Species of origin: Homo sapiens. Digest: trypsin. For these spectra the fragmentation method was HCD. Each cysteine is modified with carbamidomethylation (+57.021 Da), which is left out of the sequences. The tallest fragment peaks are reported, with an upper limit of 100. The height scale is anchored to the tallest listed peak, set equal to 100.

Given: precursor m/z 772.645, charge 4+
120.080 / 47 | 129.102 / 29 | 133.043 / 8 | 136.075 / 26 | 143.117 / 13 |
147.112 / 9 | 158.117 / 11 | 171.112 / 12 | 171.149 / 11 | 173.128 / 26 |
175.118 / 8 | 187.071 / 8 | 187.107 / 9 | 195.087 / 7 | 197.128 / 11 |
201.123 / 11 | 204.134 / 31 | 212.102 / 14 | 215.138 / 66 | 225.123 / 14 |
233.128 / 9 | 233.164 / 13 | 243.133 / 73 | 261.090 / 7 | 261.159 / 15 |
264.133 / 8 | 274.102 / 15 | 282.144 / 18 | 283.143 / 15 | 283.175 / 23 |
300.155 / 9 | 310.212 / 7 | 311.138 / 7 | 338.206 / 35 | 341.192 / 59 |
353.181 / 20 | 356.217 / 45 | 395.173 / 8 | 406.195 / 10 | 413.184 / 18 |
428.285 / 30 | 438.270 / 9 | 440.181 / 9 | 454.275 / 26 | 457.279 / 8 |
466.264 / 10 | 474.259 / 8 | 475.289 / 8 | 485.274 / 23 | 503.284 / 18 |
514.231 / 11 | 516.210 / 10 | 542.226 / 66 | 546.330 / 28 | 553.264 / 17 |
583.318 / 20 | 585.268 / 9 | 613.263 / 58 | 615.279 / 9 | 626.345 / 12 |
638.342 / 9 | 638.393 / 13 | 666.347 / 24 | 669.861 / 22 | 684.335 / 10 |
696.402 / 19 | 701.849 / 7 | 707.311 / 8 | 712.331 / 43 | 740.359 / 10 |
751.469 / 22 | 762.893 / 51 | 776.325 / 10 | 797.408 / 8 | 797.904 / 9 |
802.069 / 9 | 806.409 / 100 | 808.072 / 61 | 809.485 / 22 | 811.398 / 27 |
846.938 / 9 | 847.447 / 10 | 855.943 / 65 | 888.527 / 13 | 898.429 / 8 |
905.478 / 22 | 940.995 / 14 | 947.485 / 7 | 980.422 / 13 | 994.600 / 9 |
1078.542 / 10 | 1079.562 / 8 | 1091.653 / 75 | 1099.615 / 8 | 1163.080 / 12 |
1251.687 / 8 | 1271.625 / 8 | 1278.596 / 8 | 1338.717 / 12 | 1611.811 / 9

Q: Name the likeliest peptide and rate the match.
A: ELLFYPPSMEAVVSGESCPGKLIEIHGK
How sure: almost certain

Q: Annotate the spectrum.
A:
mz,ion
147.112,y1
204.134,y2
341.192,y3
454.275,y4
583.318,y5
696.402,y6
809.485,y7
994.600,y9
1091.653,y10
546.330,y10(2+)
1251.687,y11
626.345,y11(2+)
1338.717,y12
669.861,y12(2+)
762.893,y14(2+)
1611.811,y15
806.409,y15(2+)
855.943,y16(2+)
905.478,y17(2+)
940.995,y18(2+)
1163.080,y22(2+)
808.072,y23(3+)
243.133,b2
356.217,b3
503.284,b4
666.347,b5
947.485,b8
1278.596,b11
129.102,y1-H2O
187.107,y2-NH3
797.408,y15-H2O(2+)
846.938,y16-H2O(2+)
225.123,b2-H2O
338.206,b3-H2O
485.274,b4-H2O
215.138,a2
475.289,a4
143.117,int AV-CO
171.112,int AV
187.071,int GE
195.087,int HG
233.164,int LF-CO
261.090,int ME
261.159,int LF
264.133,int PPS-H2O
274.102,int SGE
282.144,int PPS
283.143,int FY-CO
283.175,int PGK
300.155,int EAV
311.138,int FY
413.184,int PPSM
516.210,int PSMEA
542.226,int PPSME
613.263,int PPSMEA
615.279,int PSMEAV
120.080,Imm-F
133.043,Imm-C(cam)
136.075,Imm-Y
797.904,y15-H2O(2+) iso1
847.447,y16-H2O(2+) iso1

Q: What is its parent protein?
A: BOS complex subunit NOMO1 (NOMO1, Q15155), residues 771 to 798 (shared; other genes: 2).